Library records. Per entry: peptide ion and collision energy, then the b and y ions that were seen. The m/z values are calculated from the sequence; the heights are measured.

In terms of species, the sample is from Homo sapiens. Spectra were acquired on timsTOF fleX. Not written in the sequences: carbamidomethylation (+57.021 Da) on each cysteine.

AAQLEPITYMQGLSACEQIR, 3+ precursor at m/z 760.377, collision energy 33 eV
271.140 | 48% "b3"
384.224 | 30% "b4"
416.262 | 29% "y3"
432.206 | 68% "y7^2"
513.267 | 90% "b5"
517.258 | 62% "y9^2"
545.304 | 29% "y4"
581.288 | 42% "y10^2"
610.320 | 37% "b6"
646.808 | 64% "y11^2"
705.335 | 42% "y5"
723.404 | 26% "b7"
728.340 | 45% "y12^2"
776.372 | 31% "y6"
778.863 | 35% "y13^2"
824.451 | 34% "b8"
835.405 | 25% "y14^2"
863.404 | 100% "y7"
883.932 | 81% "y15^2"
948.453 | 22% "y16^2"
976.488 | 62% "y8"
987.515 | 30% "b9"
1033.510 | 37% "y9"
1161.568 | 19% "y10"
1246.614 | 29% "b11"
1303.635 | 19% "b12"

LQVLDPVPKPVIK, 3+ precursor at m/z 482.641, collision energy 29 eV
242.150 | 24% "b2"
260.197 | 8% "y2"
341.218 | 7% "b3"
341.237 | 7% "y6^2"
359.265 | 8% "y3"
390.771 | 8% "y7^2"
439.297 | 10% "y8^2"
454.302 | 6% "b4"
456.318 | 23% "y4"
496.811 | 23% "y9^2"
553.353 | 12% "y10^2"
569.329 | 20% "b5"
584.413 | 6% "y5"
593.863 | 6% "b11^2"
602.887 | 28% "y11^2"
666.382 | 8% "b6"
666.916 | 10% "y12^2"
681.466 | 100% "y6"
765.451 | 6% "b7"
780.534 | 4% "y7"
877.587 | 35% "y8"
990.598 | 4% "b9"
992.614 | 22% "y9"
1105.698 | 6% "y10"
1186.719 | 3% "b11"
1204.766 | 6% "y11"

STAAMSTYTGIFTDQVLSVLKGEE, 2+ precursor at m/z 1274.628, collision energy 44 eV
462.219 | 75% "y4"
575.304 | 28% "y5"
674.372 | 63% "y6"
761.404 | 100% "y7"
813.345 | 44% "b8"
874.488 | 86% "y8"
1464.758 | 23% "y13"
1634.864 | 35% "y15"

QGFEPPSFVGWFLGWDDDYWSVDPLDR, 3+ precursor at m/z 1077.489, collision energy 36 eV
462.198 | 24% "b4"
615.310 | 74% "y5"
714.378 | 59% "y6"
801.410 | 100% "y7"
841.360 | 49% "y13^2"
869.871 | 62% "y14^2"
987.489 | 51% "y8"
989.473 | 44% "b9"
999.947 | 63% "y16^2"
1046.494 | 49% "b10"
1121.497 | 22% "y18^2"
1492.726 | 35% "b13"

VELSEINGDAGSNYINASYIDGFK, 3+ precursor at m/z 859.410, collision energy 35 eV
342.202 | 43% "b3"
351.203 | 62% "y3"
429.234 | 66% "b4"
466.230 | 42% "y4"
507.748 | 100% "y9^2"
558.277 | 61% "b5"
564.290 | 96% "y10^2"
579.314 | 57% "y5"
645.822 | 91% "y11^2"
671.361 | 35% "b6"
742.377 | 32% "y6"
774.870 | 58% "y14^2"
785.404 | 64% "b7"
829.409 | 69% "y7"
842.425 | 46% "b8"
896.413 | 48% "y17^2"
900.446 | 20% "y8"
953.434 | 48% "y18^2"
957.452 | 93% "b9"
1014.489 | 85% "y9"
1028.490 | 36% "b10"
1074.498 | 71% "y20^2"
1118.014 | 81% "y21^2"
1127.573 | 19% "y10"
1172.543 | 10% "b12"
1174.556 | 23% "y22^2"
1286.586 | 67% "b13"
1290.636 | 67% "y11"
1404.679 | 27% "y12"
1449.649 | 9% "b14"
1562.733 | 11% "b15"

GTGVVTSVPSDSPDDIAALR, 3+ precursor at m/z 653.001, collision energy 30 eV
315.166 | 37% "b4"
359.240 | 21% "y3"
387.211 | 39% "y7^2"
414.235 | 39% "b5"
430.277 | 66% "y4"
435.738 | 100% "y8^2"
479.254 | 30% "y9^2"
515.282 | 36% "b6"
543.361 | 10% "y5"
602.314 | 22% "b7"
628.810 | 59% "y12^2"
658.388 | 20% "y6"
678.344 | 36% "y13^2"
701.383 | 11% "b8"
773.415 | 35% "y7"
870.468 | 26% "y8"
871.452 | 27% "y17^2"
885.468 | 17% "b10"
957.500 | 12% "y9"
1000.495 | 26% "b11"
1072.527 | 31% "y10"
1087.527 | 19% "b12"
1159.559 | 29% "y11"
1256.612 | 9% "y12"

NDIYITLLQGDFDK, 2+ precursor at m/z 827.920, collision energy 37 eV
343.161 | 66% "b3"
506.225 | 100% "b4"
524.235 | 40% "y4"
581.257 | 52% "y5"
619.309 | 53% "b5"
709.315 | 75% "y6"
720.356 | 37% "b6"
822.399 | 75% "y7"
833.440 | 36% "b7"
935.483 | 59% "y8"
1036.531 | 44% "y9"
1074.583 | 41% "b9"
1149.615 | 28% "y10"
1312.678 | 52% "y11"
1425.762 | 33% "y12"

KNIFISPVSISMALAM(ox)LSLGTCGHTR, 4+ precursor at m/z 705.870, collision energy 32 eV
356.229 | 47% "b3"
413.226 | 50% "y3"
470.247 | 34% "y4"
493.787 | 51% "b9^2"
494.735 | 27% "y9^2"
503.298 | 22% "b4"
550.329 | 58% "b10^2"
551.277 | 70% "y10^2"
593.845 | 100% "b11^2"
616.382 | 50% "b5"
624.795 | 93% "y11^2"
630.278 | 65% "y5"
659.365 | 16% "b12^2"
660.313 | 75% "y12^2"
694.884 | 52% "b13^2"
703.414 | 46% "b6"
716.855 | 52% "y13^2"
731.325 | 63% "y6"
752.374 | 40% "y14^2"
788.347 | 37% "y7"
800.466 | 17% "b7"
817.894 | 57% "y15^2"
861.410 | 97% "y16^2"
899.535 | 85% "b8"
901.431 | 50% "y8"
917.952 | 44% "y17^2"
961.468 | 77% "y18^2"
986.567 | 68% "b9"
988.463 | 52% "y9"
1011.002 | 51% "y19^2"
1059.529 | 51% "y20^2"
1099.651 | 20% "b10"
1101.547 | 22% "y10"
1388.761 | 31% "b13"